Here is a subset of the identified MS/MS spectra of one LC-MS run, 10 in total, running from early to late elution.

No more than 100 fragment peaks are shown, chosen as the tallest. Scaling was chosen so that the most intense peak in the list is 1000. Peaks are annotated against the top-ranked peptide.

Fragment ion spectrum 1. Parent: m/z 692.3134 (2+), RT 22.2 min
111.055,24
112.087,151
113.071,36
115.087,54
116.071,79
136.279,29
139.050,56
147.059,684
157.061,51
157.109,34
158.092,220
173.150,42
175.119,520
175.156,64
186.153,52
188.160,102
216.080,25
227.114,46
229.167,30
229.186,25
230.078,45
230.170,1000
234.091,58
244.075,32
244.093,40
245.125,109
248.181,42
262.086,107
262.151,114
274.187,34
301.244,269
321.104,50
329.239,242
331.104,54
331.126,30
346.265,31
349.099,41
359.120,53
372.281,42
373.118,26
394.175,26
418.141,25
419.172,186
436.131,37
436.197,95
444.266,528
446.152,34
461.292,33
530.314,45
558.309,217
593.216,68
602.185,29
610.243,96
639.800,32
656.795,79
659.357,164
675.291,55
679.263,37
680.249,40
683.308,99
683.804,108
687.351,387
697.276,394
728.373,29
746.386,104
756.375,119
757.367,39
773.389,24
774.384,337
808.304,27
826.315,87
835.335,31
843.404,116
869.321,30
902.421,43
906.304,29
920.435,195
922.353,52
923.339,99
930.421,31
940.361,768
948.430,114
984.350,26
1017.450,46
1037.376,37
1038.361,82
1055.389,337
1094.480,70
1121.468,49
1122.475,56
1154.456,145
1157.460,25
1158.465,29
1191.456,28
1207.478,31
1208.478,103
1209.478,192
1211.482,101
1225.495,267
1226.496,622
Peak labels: immonium R-NH3 112.09, y1-H2O+ 157.11, y1-NH3+ 158.09, y1+ 175.12, internal DN 230.08, tag ion 230.17, internal SC[+71.0371]-CO 234.09, internal SC[+71.0371]-H2O 244.08, internal NE 244.09, y2-NH3+ 245.13, internal SC[+71.0371] 262.09, y2+ 262.15, a1+ 301.24, internal C[+71.0371]C[+71.0371]-CO 321.10, b1+ 329.24, internal NES 331.13, internal C[+71.0371]C[+71.0371] 349.10, internal DNE 359.12, y3-NH3+ 419.17, internal SC[+71.0371]C[+71.0371] 436.13, y3+ 436.20, b2+ 444.27, internal DNES 446.15, a3+ 530.31, b3+ 558.31, y4-NH3+ 593.22, y4+ 610.24, a4+ 659.36, y5-H2O+ 679.26, y5-NH3+ 680.25, precursor-H2O++ 683.31, precursor-NH3++ 683.80, b4+ 687.35, y5+ 697.28, a5+ 746.39, b5-H2O+ 756.38, b5+ 774.38, y6-H2O+ 808.30, y6+ 826.32, a6+ 920.44, y7-H2O+ 922.35, y7-NH3+ 923.34, b6-H2O+ 930.42, y7+ 940.36, b6+ 948.43, y8-H2O+ 1037.38, y8-NH3+ 1038.36, y8+ 1055.39, a7+ 1094.48, b7+ 1122.48
First choice: [+229.1629]-VDNESC[+71.0371]C[+71.0371]SR
Reliability: probable, 90%
Neutral mass: 1382.612 Da

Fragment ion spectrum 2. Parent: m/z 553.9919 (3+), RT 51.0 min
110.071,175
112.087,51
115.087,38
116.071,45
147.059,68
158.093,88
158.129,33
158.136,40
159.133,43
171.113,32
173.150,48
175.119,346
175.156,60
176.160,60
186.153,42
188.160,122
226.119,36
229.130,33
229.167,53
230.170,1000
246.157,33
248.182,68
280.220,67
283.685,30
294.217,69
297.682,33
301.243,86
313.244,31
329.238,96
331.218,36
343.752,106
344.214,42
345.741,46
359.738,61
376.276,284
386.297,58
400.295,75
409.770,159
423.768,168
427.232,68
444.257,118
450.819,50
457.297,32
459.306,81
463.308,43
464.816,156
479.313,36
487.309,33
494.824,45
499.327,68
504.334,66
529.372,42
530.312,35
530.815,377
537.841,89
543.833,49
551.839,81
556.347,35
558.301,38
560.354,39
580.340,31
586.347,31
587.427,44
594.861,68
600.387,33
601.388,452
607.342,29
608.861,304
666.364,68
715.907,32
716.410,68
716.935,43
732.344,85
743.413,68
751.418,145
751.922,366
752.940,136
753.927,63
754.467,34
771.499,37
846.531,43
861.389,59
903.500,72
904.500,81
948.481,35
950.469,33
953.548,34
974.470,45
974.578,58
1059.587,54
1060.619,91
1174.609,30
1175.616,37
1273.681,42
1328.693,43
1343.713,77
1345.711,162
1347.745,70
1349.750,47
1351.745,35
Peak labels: immonium R-NH3 112.09, y1-NH3+ 158.09, y1+ 175.12, y2-NH3+ 229.13, tag ion 230.17, y2+ 246.16, a1+ 301.24, b1+ 329.24, b2++ 343.75, b3++ 400.30, y4-NH3+ 427.23, y4+ 444.26, b4++ 464.82, b5++ 551.84, y5+ 558.30, b6++ 608.86, y9++ 666.36, y6+ 732.34, y7+ 861.39, y8+ 974.47
First choice: [+229.1629]-VK[+229.1629]LEC[+71.0371]NPTAR
Reliability: probable, 90%
Neutral mass: 1658.954 Da

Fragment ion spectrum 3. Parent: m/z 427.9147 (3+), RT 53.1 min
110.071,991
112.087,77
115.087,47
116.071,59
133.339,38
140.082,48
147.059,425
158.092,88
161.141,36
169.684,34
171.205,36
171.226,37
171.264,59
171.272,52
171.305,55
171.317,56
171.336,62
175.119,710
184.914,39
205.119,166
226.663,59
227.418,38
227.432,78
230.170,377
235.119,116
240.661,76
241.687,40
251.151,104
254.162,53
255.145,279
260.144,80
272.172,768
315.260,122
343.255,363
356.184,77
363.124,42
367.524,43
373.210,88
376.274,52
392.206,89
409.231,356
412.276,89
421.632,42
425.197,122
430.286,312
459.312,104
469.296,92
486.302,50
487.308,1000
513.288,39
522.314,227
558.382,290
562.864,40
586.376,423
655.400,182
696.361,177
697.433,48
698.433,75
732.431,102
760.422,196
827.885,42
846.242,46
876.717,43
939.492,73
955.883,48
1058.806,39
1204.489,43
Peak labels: immonium H 110.07, immonium R-NH3 112.09, y1-NH3+ 158.09, y1+ 175.12, y3++ 205.12, tag ion 230.17, internal HP 235.12, internal IH 251.15, y2-H2O+ 254.16, y2-NH3+ 255.15, y2+ 272.17, a1+ 315.26, b1+ 343.26, y3-NH3+ 392.21, y3+ 409.23, b2-H2O+ 412.28, internal C[+71.0371]IH 425.20, b2+ 430.29, a3+ 459.31, b3-H2O+ 469.30, b3+ 487.31, y4+ 522.31, a4+ 558.38, b4+ 586.38, y5+ 696.36, a5+ 732.43, b5+ 760.42, y8+ 939.49
First choice: [+229.1629]-ISGVC[+71.0371]IHPR
Reliability: probable, 90%
Neutral mass: 1280.722 Da

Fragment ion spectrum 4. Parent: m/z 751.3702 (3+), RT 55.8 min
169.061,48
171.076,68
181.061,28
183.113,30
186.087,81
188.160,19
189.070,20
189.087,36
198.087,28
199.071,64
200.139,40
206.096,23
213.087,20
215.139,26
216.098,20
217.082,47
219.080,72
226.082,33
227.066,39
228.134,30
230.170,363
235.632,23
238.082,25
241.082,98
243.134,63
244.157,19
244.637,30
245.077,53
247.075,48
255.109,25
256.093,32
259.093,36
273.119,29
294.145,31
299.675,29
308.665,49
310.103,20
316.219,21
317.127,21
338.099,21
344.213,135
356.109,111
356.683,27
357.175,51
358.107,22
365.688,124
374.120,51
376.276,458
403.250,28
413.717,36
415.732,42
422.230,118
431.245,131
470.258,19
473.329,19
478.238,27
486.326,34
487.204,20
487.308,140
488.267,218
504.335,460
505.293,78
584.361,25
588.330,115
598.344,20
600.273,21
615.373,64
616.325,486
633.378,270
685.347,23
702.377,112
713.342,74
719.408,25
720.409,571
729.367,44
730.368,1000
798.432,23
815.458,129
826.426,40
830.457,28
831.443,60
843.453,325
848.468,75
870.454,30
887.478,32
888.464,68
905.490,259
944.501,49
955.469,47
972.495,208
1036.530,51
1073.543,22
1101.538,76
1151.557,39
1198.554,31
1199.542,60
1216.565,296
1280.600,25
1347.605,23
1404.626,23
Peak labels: internal GQ 186.09, internal MG 189.07, internal SE-CO 189.09, internal QS-H2O 198.09, internal SE-H2O 199.07, internal NL-CO 200.14, internal LE-CO 215.14, internal QS 216.10, internal SE 217.08, internal DM-CO 219.08, internal ED-H2O 227.07, internal NL 228.13, tag ion 230.17, internal EE-H2O 241.08, internal LE 243.13, y2-NH3++ 244.16, internal ED 245.08, internal DM 247.08, internal SGQ-H2O 255.11, internal EE 259.09, internal SGQ 273.12, a1+ 316.22, internal MGQ 317.13, b1+ 344.21, internal EED-H2O 356.11, internal NLE 357.18, internal EED 374.12, y1+ 376.28, a2+ 403.25, y5-H2O++ 415.73, b2+ 431.25, b3-H2O+ 470.26, y2-H2O+ 486.33, internal LEED 487.20, y2-NH3+ 487.31, b3+ 488.27, y2+ 504.34, a4+ 588.33, y3-H2O+ 615.37, b4+ 616.33, y3+ 633.38, a5+ 702.38, b5-NH3+ 713.34, y4+ 720.41, b5+ 730.37, a6+ 815.46, b6-NH3+ 826.43, y5-H2O+ 830.46, y5-NH3+ 831.44, b6+ 843.45, y5+ 848.47, y6-H2O+ 887.48, y6-NH3+ 888.46, y6+ 905.49, a7+ 944.50, b7-NH3+ 955.47, b7+ 972.50, y7+ 1036.53, a8+ 1073.54, b8+ 1101.54, y8+ 1151.56, b9-H2O+ 1198.55, b9-NH3+ 1199.54, b9+ 1216.57, y9+ 1280.60, b10+ 1347.61, b11+ 1404.63
First choice: [TMT6plex]-NSGQNLEEDMGQSEQK[TMT6plex]
Reliability: confident, 99%
Modified residues: a TMT 6/10/11-plex tag on the N-terminus and a TMT 6/10/11-plex tag on K16
Neutral mass: 2251.089 Da
Order taken from the database: none

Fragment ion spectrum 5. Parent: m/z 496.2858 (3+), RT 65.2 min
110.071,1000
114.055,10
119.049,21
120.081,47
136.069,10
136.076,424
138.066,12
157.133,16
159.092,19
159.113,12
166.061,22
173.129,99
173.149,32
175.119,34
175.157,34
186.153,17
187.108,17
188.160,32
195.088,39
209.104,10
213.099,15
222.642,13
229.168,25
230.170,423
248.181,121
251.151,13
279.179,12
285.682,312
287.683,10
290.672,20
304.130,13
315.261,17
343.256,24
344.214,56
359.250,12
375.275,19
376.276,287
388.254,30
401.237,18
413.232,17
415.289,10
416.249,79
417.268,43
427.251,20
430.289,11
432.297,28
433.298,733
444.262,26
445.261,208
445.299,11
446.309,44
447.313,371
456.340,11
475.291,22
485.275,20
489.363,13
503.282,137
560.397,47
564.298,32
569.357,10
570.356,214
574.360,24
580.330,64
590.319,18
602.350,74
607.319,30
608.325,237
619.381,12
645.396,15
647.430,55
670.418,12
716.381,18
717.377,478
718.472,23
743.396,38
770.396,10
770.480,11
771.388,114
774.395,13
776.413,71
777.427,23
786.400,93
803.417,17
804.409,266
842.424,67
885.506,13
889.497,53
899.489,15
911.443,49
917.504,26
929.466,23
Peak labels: immonium H 110.07, immonium W 159.09, internal SV-CO 159.11, internal SV 187.11, internal HG 195.09, tag ion 230.17, internal IH 251.15, y3++ 285.68, y1-NH3+ 359.25, y1+ 376.28, a1+ 388.25, y2-H2O+ 415.29, b1+ 416.25, y2+ 433.30, a2+ 475.29, b2-H2O+ 485.28, b2+ 503.28, y3+ 570.36, a3+ 574.36, b3+ 602.35, b4+ 717.38, y5+ 770.48, a5+ 776.41, b5-H2O+ 786.40, b5+ 804.41, y6+ 885.51, b6-H2O+ 899.49
First choice: [TMT6plex]-WSVDSIHGK[TMT6plex]
Reliability: confident, 99%
Modified residues: a TMT 6/10/11-plex tag on the N-terminus and a TMT 6/10/11-plex tag on K9
Neutral mass: 1485.836 Da
Order taken from the database: none

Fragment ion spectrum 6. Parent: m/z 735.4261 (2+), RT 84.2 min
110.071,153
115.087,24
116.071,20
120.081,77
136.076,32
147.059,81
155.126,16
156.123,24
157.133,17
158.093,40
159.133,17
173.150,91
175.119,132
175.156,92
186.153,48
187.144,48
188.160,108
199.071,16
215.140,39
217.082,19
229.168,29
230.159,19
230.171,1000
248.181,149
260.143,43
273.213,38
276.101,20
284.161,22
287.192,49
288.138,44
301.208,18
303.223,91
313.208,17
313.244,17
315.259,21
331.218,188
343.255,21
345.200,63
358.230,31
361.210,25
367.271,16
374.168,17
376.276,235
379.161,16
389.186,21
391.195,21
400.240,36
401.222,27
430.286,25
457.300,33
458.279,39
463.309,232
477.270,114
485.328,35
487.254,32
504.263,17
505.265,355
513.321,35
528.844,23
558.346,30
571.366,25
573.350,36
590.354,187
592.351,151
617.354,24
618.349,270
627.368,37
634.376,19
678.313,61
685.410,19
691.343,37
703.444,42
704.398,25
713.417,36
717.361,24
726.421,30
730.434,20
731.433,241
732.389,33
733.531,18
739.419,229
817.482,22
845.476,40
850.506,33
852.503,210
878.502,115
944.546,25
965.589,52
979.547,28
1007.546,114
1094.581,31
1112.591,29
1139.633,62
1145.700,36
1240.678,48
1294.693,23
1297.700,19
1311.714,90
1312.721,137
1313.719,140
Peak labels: immonium F 120.08, internal ES-H2O 199.07, internal ES 217.08, tag ion 230.17, internal C[+71.0371]I-CO 260.14, internal C[+71.0371]I 288.14, a1+ 303.22, b1+ 331.22, y4-H2O++ 361.21, y1+ 376.28, internal C[+71.0371]IL 401.22, y2+ 463.31, a2+ 477.27, b2-H2O+ 487.25, b2+ 505.27, a3+ 590.35, y3+ 592.35, b3+ 618.35, b4-H2O+ 713.42, precursor-H2O++ 726.42, b4+ 731.43, y4+ 739.42, a5+ 850.51, y5+ 852.50, b5+ 878.50, y6+ 965.59, a6+ 979.55, b6+ 1007.55, b7+ 1094.58, y7+ 1139.63
First choice: [+229.1629]-TC[+71.0371]ILFESK[+229.1629]
Reliability: probable, 90%
Neutral mass: 1468.838 Da

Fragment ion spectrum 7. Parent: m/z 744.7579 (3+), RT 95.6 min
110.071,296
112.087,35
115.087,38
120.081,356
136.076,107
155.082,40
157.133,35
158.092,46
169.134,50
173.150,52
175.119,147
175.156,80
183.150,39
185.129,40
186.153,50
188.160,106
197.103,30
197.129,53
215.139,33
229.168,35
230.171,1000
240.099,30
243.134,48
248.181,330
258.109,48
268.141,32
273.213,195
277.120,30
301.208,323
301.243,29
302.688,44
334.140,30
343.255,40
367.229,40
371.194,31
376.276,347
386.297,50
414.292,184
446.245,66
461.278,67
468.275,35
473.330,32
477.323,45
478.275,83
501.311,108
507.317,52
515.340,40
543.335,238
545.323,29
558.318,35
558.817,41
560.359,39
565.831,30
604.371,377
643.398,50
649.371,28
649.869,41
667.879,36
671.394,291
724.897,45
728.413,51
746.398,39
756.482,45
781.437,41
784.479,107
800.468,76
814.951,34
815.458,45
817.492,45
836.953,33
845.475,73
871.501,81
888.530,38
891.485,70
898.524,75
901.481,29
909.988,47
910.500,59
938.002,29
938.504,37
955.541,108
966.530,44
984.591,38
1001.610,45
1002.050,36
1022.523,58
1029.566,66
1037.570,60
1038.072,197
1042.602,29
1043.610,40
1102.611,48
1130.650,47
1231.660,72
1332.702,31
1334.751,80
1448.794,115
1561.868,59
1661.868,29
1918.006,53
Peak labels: immonium R-NH3 112.09, immonium F 120.08, internal LA-CO 157.13, internal LA 185.13, internal LE-CO 215.14, tag ion 230.17, internal EQ-H2O 240.10, internal LE 243.13, internal EQ 258.11, a1+ 273.21, internal FE 277.12, b1+ 301.21, y3++ 302.69, internal GFE 334.14, internal LEQ 371.19, y1+ 376.28, a2+ 386.30, b2+ 414.29, y7++ 501.31, y2+ 507.32, a3+ 515.34, b3+ 543.34, y8++ 565.83, y3+ 604.37, a4+ 643.40, y10++ 667.88, b4+ 671.39, y11++ 724.90, a5+ 756.48, y12++ 781.44, b5+ 784.48, y5-NH3+ 800.47, b13++ 814.95, b13++ 13C 815.46, y5+ 817.49, y13-NH3++ 836.95, y13++ 845.48, y6-NH3+ 871.50, y6+ 888.53, b6+ 898.52, y14-NH3++ 901.48, y14++ 909.99, b7+ 955.54, y15++ 966.53, y7-NH3+ 984.59, y7+ 1001.61, b8+ 1102.61, y8+ 1130.65, b9+ 1231.66, y10+ 1334.75, y11+ 1448.79, y12+ 1561.87
First choice: [TMT6plex]-ALEQLNGFELAGRPMK[TMT6plex]
Reliability: confident, 99%
Modified residues: a TMT 6/10/11-plex tag on the N-terminus and a TMT 6/10/11-plex tag on K16
Neutral mass: 2231.252 Da
Order taken from the database: G12-R13

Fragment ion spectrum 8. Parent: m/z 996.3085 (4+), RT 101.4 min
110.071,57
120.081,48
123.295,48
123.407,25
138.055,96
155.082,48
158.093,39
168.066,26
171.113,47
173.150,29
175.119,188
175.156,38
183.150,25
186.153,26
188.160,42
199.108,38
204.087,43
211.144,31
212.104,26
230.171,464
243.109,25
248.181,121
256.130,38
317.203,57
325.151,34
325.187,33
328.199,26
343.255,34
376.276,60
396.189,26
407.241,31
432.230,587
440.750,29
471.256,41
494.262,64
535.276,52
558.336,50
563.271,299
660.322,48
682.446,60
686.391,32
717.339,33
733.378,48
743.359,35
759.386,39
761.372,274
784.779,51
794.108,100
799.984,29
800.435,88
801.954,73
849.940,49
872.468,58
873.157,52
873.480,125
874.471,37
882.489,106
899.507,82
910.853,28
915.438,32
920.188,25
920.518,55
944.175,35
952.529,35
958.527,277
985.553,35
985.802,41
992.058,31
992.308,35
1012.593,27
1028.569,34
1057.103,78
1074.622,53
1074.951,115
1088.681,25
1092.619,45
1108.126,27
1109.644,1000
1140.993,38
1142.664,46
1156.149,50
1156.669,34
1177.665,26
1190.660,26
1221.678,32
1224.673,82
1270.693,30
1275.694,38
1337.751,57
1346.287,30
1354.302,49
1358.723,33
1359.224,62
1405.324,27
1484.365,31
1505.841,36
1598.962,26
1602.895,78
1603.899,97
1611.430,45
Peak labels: internal PG 155.08, y1-NH3+ 158.09, internal GL 171.11, y1+ 175.12, internal PL-CO 183.15, internal PT 199.11, internal PL 211.14, tag ion 230.17, internal NQ 243.11, internal TPG 256.13, b1+ 317.20, internal PGLG 325.19, y3-NH3+ 328.20, b2+ 432.23, internal PPAID 494.26, a3+ 535.28, y6+ 558.34, b3+ 563.27, b4+ 660.32, internal PGLGK[TMT6plex] 682.45, y7+ 686.39, a5+ 733.38, b5-H2O+ 743.36, b5+ 761.37, b20+++ 794.11, y8+ 800.44, y16++ 801.95, b15++ 849.94, b23+++ 882.49, y9+ 899.51, b7+ 915.44, b24+++ 920.19, b24+++ 13C 920.52, b25+++ 958.53, precursor-NH3++++ 992.06, precursor-NH3++++ 13C 992.31, y10+ 1012.59, b27+++ 1028.57, y31+++ 1074.62, y31+++ 13C 1074.95, y11-NH3+ 1092.62, y11+ 1109.64, y21++ 1142.66, b20++ 1190.66, y12+ 1224.67, y13+ 1337.75, y25++ 1354.30, y15+ 1505.84, y16+ 1602.90, y16+ 13C 1603.90, y31++ 1611.43
First choice: [TMT6plex]-SDMPTPGTSATPGLRPGLGK[TMT6plex]PPAIDPLVNQAAAGLR
Reliability: confident, 99%
Modified residues: a TMT 6/10/11-plex tag on the N-terminus and a TMT 6/10/11-plex tag on K20
Neutral mass: 3981.205 Da
Order taken from the database: P6-G7, T8-T11, P12-R15, P16-K20, P22-A23, A31-L35

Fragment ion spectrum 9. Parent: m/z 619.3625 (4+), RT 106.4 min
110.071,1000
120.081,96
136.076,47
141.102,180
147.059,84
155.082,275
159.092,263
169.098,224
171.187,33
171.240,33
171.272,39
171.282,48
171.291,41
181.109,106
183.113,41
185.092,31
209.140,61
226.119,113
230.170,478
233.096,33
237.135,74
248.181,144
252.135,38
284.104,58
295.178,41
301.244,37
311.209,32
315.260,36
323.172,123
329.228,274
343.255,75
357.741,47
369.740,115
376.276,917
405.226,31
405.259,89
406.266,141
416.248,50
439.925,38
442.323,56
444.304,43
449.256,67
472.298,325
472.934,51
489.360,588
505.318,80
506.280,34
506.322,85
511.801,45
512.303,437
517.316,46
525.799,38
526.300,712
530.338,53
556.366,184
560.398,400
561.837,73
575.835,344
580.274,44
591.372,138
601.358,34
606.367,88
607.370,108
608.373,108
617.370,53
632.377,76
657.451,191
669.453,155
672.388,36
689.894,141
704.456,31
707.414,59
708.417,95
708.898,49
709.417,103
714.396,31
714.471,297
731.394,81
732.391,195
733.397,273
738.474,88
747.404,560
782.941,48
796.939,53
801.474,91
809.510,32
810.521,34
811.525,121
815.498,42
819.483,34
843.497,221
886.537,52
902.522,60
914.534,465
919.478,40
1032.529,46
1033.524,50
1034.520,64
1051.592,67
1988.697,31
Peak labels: immonium H 110.07, internal AP-CO 141.10, internal PG 155.08, internal AP 169.10, internal HV-CO 209.14, internal APG 226.12, tag ion 230.17, internal HV 237.14, internal PGP 252.14, a1+ 301.24, internal APGP 323.17, y4++ 329.23, y5++ 357.74, y1+ 376.28, y6++ 406.27, b2+ 442.32, y2+ 489.36, b7++ 526.30, b3+ 556.37, y3+ 560.40, b8++ 575.84, b9++ 632.38, y4+ 657.45, b4+ 669.45, b10++ 689.89, y5+ 714.47, b11++ 747.40, b12++ 796.94, y6+ 811.53, a5+ 815.50, b5+ 843.50, a6+ 886.54, b6+ 914.53, b7+ 1051.59
First choice: [+229.1629]-VINIC[+71.0371]AHVLDDVAPGPAIK[+229.1629]
Reliability: probable, 90%
Neutral mass: 2473.421 Da

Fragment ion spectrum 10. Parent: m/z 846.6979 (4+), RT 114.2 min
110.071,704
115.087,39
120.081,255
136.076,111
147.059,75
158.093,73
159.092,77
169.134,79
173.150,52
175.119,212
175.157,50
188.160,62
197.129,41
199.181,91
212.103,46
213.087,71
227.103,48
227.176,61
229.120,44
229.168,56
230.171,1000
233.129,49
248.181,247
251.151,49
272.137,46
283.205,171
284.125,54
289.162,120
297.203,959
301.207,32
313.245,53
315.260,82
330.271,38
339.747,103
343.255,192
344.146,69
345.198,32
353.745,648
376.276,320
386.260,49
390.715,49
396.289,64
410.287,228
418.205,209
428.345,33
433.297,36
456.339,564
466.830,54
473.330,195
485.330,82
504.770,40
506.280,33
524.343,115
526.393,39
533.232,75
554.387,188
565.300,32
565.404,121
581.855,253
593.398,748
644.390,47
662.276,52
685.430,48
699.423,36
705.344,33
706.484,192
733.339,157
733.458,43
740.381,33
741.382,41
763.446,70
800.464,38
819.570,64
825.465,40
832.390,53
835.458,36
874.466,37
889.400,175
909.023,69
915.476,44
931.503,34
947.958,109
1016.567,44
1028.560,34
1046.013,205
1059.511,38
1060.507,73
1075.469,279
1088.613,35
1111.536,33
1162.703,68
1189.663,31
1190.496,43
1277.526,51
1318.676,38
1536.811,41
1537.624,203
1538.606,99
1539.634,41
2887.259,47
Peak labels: immonium H 110.07, immonium Y 136.08, y1-NH3+ 158.09, internal PV-CO 169.13, y1+ 175.12, internal PV 197.13, internal LL-CO 199.18, internal LL 227.18, internal LD 229.12, tag ion 230.17, internal LH 251.15, y2-NH3+ 272.14, y2+ 289.16, b3++ 297.20, a1+ 315.26, b1+ 343.26, internal LDD 344.15, b4++ 353.75, b5++ 410.29, y3+ 418.21, a2+ 428.35, b2+ 456.34, b6++ 466.83, b7++ 524.34, y4+ 533.23, internal PVK[TMT6plex] 554.39, a3+ 565.40, b8++ 581.86, b3+ 593.40, y5+ 662.28, internal MPVK[TMT6plex] 685.43, b4+ 706.48, b5+ 819.57, y8+ 889.40, y15++ 947.96, y17++ 1046.01, y10+ 1075.47, y18++ 1111.54, b8+ 1162.70, y11+ 1190.50, y12+ 1277.53
First choice: [TMT6plex]-LLHLLLDDMPVK[TMT6plex]PYSDGEGGIEDENR
Reliability: confident, 99%
Modified residues: a TMT 6/10/11-plex tag on the N-terminus and a TMT 6/10/11-plex tag on K12
Neutral mass: 3382.762 Da
Order taken from the database: P10-V11, K12-Y14, G17-E18, G19-I21

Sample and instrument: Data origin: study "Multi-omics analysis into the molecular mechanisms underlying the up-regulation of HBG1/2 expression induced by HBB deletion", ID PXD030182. Species: Homo sapiens. enzyme=trypsin. MS instrument: LTQ Orbitrap | fragmentation: HCD.